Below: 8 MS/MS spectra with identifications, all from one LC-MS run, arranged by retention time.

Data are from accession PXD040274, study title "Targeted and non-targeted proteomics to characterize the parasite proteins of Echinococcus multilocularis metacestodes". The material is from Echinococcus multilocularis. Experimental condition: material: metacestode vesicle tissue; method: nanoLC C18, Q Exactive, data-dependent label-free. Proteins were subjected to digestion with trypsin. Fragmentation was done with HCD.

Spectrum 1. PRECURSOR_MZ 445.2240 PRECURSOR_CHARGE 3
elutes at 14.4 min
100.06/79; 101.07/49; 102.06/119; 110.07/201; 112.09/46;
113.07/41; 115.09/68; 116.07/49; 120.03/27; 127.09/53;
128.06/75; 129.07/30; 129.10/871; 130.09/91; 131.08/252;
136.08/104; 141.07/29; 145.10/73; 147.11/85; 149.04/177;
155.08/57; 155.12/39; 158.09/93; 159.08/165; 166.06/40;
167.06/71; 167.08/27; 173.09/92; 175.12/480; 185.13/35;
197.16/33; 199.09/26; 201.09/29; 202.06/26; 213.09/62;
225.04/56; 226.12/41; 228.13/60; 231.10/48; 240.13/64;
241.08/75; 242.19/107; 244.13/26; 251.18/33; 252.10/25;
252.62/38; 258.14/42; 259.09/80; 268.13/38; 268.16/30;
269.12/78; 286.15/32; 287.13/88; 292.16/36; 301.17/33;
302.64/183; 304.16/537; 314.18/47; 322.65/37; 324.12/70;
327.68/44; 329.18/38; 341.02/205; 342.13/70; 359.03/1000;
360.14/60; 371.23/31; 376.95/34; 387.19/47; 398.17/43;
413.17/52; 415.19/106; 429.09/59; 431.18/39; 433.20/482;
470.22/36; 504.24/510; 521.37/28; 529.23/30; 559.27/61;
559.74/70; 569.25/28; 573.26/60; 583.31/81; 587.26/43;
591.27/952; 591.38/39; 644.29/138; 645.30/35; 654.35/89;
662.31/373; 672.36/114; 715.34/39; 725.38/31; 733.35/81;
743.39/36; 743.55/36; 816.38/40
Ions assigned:
y(1) +R: 175.12
y(2) +E: 304.16
y(3) +E: 433.20
y(4) +A: 504.24
y(4)^2+: 252.62
y(5) +S: 591.27
y(6) +A: 662.31
y(7) +A: 733.35
b(2) +LK: 242.19
b(3) +E: 371.23
b(5)^2+ +ET: 301.17
b(6) +A: 672.36
b(7) +A: 743.39
y(1)-17: 158.09
y(2)-18: 286.15
y(2)-17: 287.13
y(3)-18: 415.19
y(5)-18: 573.26
y(6)-18: 644.29
y(6)-18^2+: 322.65
y(7)-18: 715.34
y(8)-18: 816.38
b(5)-18: 583.31
b(5)-18^2+: 292.16
b(6)-18: 654.35
b(6)-18^2+: 327.68
b(7)-18: 725.38
internal AS-28: 131.08
internal AS-18: 141.07
internal TA-28: 145.10
internal TA-18: 155.08
internal AS: 159.08
internal TA: 173.09
internal AE: 201.09
internal ET-18: 213.09
internal TAA-18: 226.12
internal ET: 231.10
internal KE-18: 240.13
internal EE-18: 241.08
internal TAA: 244.13
internal KE: 258.14
internal EE: 259.09
internal EET-18: 342.13
internal EET: 360.14
internal EETA: 431.18
immonium E: 102.06
immonium R-17: 112.09
Candidate sequences: {"LKEETAASAEER": "95%"}
Modifications: none; Calculated mass: 1332.6521 Da; Matched intensity: 56%; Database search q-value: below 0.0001; Stretches of unproven order: L1-K2, E4-T5

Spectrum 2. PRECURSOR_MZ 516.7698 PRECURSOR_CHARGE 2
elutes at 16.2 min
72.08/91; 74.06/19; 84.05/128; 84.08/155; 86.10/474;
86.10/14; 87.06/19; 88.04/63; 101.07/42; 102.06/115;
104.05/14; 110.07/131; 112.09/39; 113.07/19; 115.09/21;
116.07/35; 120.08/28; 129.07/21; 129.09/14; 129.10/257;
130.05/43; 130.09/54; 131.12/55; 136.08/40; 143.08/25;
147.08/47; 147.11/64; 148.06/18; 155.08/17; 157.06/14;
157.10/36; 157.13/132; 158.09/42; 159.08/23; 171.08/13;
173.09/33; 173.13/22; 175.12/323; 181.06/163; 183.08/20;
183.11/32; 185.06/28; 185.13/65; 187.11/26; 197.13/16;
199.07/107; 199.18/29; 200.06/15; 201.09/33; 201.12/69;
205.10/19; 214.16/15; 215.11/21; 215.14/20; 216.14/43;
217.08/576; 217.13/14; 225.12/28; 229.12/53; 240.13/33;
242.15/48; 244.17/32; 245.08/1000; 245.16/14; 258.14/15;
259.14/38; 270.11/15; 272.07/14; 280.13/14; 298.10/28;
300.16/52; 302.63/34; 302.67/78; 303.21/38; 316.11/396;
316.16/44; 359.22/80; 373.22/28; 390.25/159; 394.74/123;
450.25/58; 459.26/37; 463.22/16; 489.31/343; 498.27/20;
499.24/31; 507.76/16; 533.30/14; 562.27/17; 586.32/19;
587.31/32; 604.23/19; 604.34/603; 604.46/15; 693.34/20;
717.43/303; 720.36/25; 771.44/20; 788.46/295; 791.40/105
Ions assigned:
y(1) +R: 175.12
y(2) +K: 303.21
y(3) +S: 390.25
y(4) +V: 489.31
y(4)^2+: 245.16
y(5) +D: 604.34
y(5)^2+: 302.67
y(6) +L: 717.43
y(6)^2+: 359.22
y(7) +A: 788.46
y(7)^2+: 394.74
y(8)^2+ +E: 459.26
b(2) +DE: 245.08
b(3) +A: 316.11
y(1)-17: 158.09
y(3)-17: 373.22
y(5)-17: 587.31
y(7)-17: 771.44
y(8)-18^2+: 450.25
b(3)-18: 298.10
a(1): 88.04
a(2): 217.08
prec-18^2+: 507.76
internal AL-28: 157.13
internal EA-28: 173.09
internal EA-18: 183.08
internal AL: 185.13
internal VS: 187.11
internal EA: 201.09
internal LD-28: 201.12
internal SK: 216.14
internal LD: 229.12
internal ALD: 300.16
immonium V: 72.08
immonium E-18: 84.05
immonium K-17: 84.08
immonium L/I: 86.10
immonium E: 102.06
immonium R-17: 112.09
Candidate sequences: {"DEALDVSKR": "99%"}
Modifications: none; Calculated mass: 1031.5247 Da; Matched intensity: 74%; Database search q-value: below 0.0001; Organism: Echinococcus multilocularis; Stretches of unproven order: none

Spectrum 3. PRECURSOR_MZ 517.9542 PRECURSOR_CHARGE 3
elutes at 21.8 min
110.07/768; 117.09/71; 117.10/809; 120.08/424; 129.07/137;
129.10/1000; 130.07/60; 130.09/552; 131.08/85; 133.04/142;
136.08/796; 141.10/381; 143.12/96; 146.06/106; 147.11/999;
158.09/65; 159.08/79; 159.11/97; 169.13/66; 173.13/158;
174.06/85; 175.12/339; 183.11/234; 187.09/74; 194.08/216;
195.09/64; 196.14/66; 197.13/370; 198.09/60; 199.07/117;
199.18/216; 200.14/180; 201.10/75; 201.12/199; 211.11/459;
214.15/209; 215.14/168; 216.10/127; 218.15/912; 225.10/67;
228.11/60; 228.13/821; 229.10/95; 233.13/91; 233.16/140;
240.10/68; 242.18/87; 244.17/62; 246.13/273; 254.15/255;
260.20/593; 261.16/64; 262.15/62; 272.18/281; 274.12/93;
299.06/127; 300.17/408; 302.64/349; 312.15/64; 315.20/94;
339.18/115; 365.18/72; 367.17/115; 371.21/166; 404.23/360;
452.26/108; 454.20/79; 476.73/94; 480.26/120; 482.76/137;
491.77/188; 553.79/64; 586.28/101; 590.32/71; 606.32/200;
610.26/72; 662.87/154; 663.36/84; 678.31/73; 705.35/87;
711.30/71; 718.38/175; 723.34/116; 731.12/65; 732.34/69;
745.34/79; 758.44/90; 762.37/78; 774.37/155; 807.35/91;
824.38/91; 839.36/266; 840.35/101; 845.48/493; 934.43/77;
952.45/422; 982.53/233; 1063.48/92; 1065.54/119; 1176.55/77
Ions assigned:
y(1) +K: 147.11
y(2) +I: 260.20
y(6): 758.44
y(7) +S: 845.48
y(8) +H: 982.53
y(8)^2+: 491.77
y(11)^2+ +SAA: 606.32
y(12)^2+ +I: 662.87
b(2) +VQ: 228.13
y(1)-18: 129.10
y(1)-17: 130.09
y(2)-18: 242.18
y(6)-17^2+: 371.21
y(8)-18^2+: 482.76
y(10)-18^2+: 553.79
y(13)-17^2+: 718.38
b(2)-17: 211.11
a(2): 200.14
internal SAAH: 367.17
immonium H: 110.07
Candidate sequences: {"VQISAAHSQEQIIK": "99%"}
Modifications: none; Calculated mass: 1550.8417 Da; Matched intensity: 36%; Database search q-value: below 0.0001; Organism: Echinococcus multilocularis; Stretches of unproven order: V1-Q2, S4-A6, Q9-I12

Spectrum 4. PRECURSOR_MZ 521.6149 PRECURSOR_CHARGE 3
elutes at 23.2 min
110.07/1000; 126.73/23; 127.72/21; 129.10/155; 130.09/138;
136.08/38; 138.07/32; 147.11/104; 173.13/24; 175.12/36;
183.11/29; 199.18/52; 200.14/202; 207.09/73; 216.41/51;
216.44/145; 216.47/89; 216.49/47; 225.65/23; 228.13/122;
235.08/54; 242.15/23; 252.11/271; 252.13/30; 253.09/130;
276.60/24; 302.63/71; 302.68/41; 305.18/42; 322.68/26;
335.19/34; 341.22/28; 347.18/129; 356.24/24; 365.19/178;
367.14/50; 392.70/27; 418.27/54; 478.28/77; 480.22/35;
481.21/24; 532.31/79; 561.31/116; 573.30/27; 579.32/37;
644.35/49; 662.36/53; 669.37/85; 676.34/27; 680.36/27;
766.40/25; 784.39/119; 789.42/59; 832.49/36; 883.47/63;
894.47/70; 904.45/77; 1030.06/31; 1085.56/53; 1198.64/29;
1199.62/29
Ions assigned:
y(1) +K: 147.11
y(3) +GT: 305.18
y(4) +L: 418.27
y(5) +N: 532.31
y(6) +H: 669.37
y(6)^2+: 335.19
y(7) +D: 784.39
y(7)^2+: 392.70
y(8) +V: 883.47
y(10) +TT: 1085.56
y(11) +I: 1198.64
b(2) +HN: 252.11
b(3) +I: 365.19
b(4) +I: 478.28
b(5) +T: 579.32
b(8) +TVD: 894.47
y(1)-18: 129.10
y(1)-17: 130.09
b(2)-17: 235.08
b(3)-18: 347.18
b(5)-18: 561.31
b(6)-18: 662.36
internal NI-28: 200.14
internal NI: 228.13
internal DH: 253.09
internal NII: 341.22
internal DHN: 367.14
internal DHNL: 480.22
immonium H: 110.07
Candidate sequences: {"HNIITTVDHNLGTK": "99%"}
Modifications: none; Calculated mass: 1561.8213 Da; Matched intensity: 73%; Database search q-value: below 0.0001; Organism: Echinococcus multilocularis; Stretches of unproven order: H1-N2, G12-T13

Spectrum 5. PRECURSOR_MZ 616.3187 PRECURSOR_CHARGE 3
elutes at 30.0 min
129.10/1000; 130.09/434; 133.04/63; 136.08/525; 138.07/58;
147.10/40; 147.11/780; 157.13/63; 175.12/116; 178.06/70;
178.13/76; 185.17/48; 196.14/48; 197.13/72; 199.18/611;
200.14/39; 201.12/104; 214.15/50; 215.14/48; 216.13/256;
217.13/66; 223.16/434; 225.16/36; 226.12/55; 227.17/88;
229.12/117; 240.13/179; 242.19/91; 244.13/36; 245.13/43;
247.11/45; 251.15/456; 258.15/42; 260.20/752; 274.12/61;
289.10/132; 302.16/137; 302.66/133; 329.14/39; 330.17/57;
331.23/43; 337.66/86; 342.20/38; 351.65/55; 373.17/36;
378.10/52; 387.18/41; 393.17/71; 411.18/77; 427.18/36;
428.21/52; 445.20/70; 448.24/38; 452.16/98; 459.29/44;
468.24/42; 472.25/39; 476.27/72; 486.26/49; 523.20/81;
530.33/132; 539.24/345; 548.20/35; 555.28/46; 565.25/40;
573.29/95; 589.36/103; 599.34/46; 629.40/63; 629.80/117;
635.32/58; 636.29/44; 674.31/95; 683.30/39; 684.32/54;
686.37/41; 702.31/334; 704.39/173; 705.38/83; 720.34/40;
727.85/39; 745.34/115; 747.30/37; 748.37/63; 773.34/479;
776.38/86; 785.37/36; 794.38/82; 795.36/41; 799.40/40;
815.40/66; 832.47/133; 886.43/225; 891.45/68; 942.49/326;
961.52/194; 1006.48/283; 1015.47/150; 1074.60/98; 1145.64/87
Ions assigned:
y(1) +K: 147.11
y(2) +I: 260.20
y(4) +TD: 476.27
y(5) +L: 589.36
y(6) +D: 704.39
y(7) +K: 832.47
y(8) +E: 961.52
y(9) +I: 1074.60
y(10) +A: 1145.64
b(2) +HL: 251.15
b(3) +C[Carbamidomethyl]: 411.18
b(4) +Q: 539.24
b(5) +Y: 702.31
b(5)^2+: 351.65
b(6) +A: 773.34
b(6)^2+: 387.18
b(7) +I: 886.43
b(8) +E: 1015.47
b(10)^2+ +KD: 629.80
b(13)^2+ +LTD: 794.38
y(1)-18: 129.10
y(1)-17: 130.09
y(2)-18: 242.19
y(6)-18: 686.37
y(8)-18^2+: 472.25
b(3)-18: 393.17
b(12)-18^2+: 727.85
b(13)-18^2+: 785.37
a(2): 223.16
a(5): 674.31
a(6): 745.34
internal LT-18: 197.13
internal DL-28: 201.12
internal LT: 215.14
internal KD-28: 216.13
internal DL: 229.12
internal EK-18: 240.13
internal KD: 244.13
internal EK: 258.15
internal LC[Carbamidomethyl]: 274.12
internal C[Carbamidomethyl]Q: 289.10
internal DLT: 330.17
internal EKD: 373.17
internal DLTD: 445.20
internal C[Carbamidomethyl]QY: 452.16
internal IEKD: 486.26
internal C[Carbamidomethyl]QYA: 523.20
internal LC[Carbamidomethyl]QY: 565.25
immonium C(cam): 133.04
immonium Y: 136.08
Candidate sequences: {"HLC[Carbamidomethyl]QYAIEKDLTDIK": "99%"}
Modifications: carbamidomethylation on C3; Calculated mass: 1845.9295 Da; Matched intensity: 70%; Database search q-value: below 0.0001; Organism: Echinococcus multilocularis; Stretches of unproven order: H1-L2, T12-D13
Likely also present: LIDDM[Oxidation]VAQALK (2+), giving b(2) 227.17, y(3) 331.23, b(3) 342.20, y(4) 459.29, y(5) 530.33, y(6) 629.40, y(9) 1006.48

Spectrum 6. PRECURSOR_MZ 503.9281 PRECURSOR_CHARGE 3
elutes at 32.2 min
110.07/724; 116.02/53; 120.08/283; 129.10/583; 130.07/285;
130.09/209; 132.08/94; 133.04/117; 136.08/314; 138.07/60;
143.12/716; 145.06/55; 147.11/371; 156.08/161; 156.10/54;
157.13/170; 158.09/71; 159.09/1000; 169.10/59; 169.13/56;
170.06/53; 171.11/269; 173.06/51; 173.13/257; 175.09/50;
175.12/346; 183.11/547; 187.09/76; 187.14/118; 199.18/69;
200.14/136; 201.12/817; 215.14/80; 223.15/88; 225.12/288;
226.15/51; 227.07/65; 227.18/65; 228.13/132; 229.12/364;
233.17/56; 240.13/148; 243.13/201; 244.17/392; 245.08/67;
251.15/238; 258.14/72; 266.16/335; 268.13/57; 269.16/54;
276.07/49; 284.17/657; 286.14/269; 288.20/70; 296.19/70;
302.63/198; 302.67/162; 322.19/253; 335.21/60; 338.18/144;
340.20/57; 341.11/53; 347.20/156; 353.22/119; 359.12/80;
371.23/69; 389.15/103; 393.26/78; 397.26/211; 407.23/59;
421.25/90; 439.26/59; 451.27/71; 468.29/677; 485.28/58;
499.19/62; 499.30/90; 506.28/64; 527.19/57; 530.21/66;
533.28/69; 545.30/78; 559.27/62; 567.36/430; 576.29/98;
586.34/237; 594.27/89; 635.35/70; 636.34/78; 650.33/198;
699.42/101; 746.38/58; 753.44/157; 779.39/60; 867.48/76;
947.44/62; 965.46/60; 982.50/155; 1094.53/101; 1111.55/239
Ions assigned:
y(1) +K: 147.11
y(2) +H: 284.17
y(3) +L: 397.26
y(4) +A: 468.29
y(5) +V: 567.36
y(6) +W: 753.44
y(7) +N: 867.48
y(8) +D: 982.50
y(9) +E: 1111.55
b(2) +LD: 229.12
b(3) +G: 286.14
y(1)-18: 129.10
y(1)-17: 130.09
y(2)-18: 266.16
y(4)-17: 451.27
y(9)-17: 1094.53
b(3)-18: 268.13
a(2): 201.12
a(3): 258.14
internal ALH: 322.19
internal EDN-18: 341.11
internal EDN: 359.12
internal VALH: 421.25
immonium H: 110.07
immonium W: 159.09
Candidate sequences: {"LDGIEDNWVALHK": "99%"}
Modifications: none; Calculated mass: 1508.7623 Da; Matched intensity: 46%; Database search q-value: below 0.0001; Organism: Echinococcus multilocularis; Stretches of unproven order: L1-D2

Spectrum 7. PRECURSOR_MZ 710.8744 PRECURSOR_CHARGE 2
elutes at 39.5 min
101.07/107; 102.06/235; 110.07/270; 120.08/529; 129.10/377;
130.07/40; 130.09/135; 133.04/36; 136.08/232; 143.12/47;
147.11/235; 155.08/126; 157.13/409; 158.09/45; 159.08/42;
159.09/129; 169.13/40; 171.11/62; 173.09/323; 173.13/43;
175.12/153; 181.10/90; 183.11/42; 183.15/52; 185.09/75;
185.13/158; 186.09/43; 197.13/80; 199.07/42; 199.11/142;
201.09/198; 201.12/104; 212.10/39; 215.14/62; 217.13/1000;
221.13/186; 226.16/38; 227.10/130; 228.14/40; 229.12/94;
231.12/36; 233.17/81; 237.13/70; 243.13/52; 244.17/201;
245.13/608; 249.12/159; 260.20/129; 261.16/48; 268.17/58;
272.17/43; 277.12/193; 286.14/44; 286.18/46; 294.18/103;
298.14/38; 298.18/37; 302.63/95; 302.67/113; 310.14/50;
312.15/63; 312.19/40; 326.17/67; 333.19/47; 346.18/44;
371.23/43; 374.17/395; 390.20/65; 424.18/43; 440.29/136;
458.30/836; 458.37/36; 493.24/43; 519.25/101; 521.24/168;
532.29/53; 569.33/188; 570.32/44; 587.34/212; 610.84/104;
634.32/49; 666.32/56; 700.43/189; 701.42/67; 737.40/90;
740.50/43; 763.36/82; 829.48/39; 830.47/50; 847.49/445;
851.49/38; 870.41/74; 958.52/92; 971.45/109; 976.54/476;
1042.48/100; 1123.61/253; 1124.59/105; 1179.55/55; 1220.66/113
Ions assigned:
y(1) +K: 147.11
y(2) +L: 260.20
y(4) +PT: 458.30
y(5) +E: 587.34
y(6) +I: 700.43
y(7) +F: 847.49
y(8) +E: 976.54
y(9) +F: 1123.61
y(10) +P: 1220.66
y(10)^2+: 610.84
b(2) +AE: 201.09
b(3) +P: 298.14
y(1)-18: 129.10
y(1)-17: 130.09
y(4)-18: 440.29
y(5)-18: 569.33
y(5)-17: 570.32
y(7)-18: 829.48
y(7)-17: 830.47
y(8)-18: 958.52
b(9)-18: 1042.48
a(2): 173.09
internal PTL-18: 294.18
internal PTL: 312.19
internal EPF: 374.17
internal EFI: 390.20
internal FEF: 424.18
internal EFIE: 519.25
internal PFEF: 521.24
internal PFEFIE: 763.36
immonium E: 102.06
immonium F: 120.08
Candidate sequences: {"AEPFEFIEPTLK": "99%"}
Modifications: none; Calculated mass: 1419.7286 Da; Matched intensity: 47%; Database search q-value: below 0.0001; Organism: Echinococcus multilocularis; Stretches of unproven order: A1-E2, P9-T10

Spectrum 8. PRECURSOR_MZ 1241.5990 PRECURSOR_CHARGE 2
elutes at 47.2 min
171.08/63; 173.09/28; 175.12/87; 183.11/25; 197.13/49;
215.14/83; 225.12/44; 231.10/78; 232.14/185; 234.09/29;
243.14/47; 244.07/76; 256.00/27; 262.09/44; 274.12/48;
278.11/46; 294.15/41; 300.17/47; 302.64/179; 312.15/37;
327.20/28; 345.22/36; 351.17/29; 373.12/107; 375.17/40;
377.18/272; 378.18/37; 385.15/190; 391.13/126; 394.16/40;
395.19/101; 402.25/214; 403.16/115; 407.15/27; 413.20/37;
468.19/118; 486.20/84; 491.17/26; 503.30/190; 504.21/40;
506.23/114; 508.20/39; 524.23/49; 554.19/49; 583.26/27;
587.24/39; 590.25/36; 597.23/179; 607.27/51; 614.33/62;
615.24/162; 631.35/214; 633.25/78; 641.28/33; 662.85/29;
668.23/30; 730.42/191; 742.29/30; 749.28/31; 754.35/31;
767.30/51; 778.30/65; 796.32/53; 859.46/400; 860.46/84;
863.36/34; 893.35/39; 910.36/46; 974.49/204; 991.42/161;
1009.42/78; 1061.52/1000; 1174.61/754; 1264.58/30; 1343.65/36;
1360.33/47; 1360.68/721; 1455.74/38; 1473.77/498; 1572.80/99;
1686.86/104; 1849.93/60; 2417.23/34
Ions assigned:
y(1) +R: 175.12
y(2) +G: 232.14
y(3) +L: 345.22
y(4) +G: 402.25
y(5) +T: 503.30
y(6) +Q: 631.35
y(7) +V: 730.42
y(8) +E: 859.46
y(9) +D: 974.49
y(10) +S: 1061.52
y(11) +I: 1174.61
y(12) +W: 1360.68
y(13) +L: 1473.77
y(15) +NV: 1686.86
y(16) +Y: 1849.93
b(2) +EL: 243.14
b(3) +C[Carbamidomethyl]: 403.16
b(4) +T: 504.21
b(5) +E: 633.25
b(6) +Y: 796.32
b(7) +N: 910.36
y(6)-17: 614.33
y(12)-17: 1343.65
b(2)-18: 225.12
b(3)-18: 385.15
b(4)-18: 486.20
b(5)-18: 615.24
b(6)-18: 778.30
b(8)-18: 991.42
a(2): 215.14
a(3): 375.17
internal TE: 231.10
internal C[Carbamidomethyl]T-28: 234.09
internal C[Carbamidomethyl]T-18: 244.07
internal C[Carbamidomethyl]T: 262.09
internal LC[Carbamidomethyl]: 274.12
internal YN: 278.11
internal LW: 300.17
internal NVL: 327.20
internal C[Carbamidomethyl]TE-18: 373.12
internal YNV: 377.18
internal C[Carbamidomethyl]TE: 391.13
internal TEY: 394.16
internal EYN: 407.15
internal EYNV: 506.23
internal C[Carbamidomethyl]TEY: 554.19
Candidate sequences: {"ELC[Carbamidomethyl]TEYNVLWISDEVQTGLGR": "99%"}
Modifications: carbamidomethylation on C3; Calculated mass: 2481.1846 Da; Matched intensity: 79%; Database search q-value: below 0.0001; Organism: Echinococcus multilocularis; Stretches of unproven order: E1-L2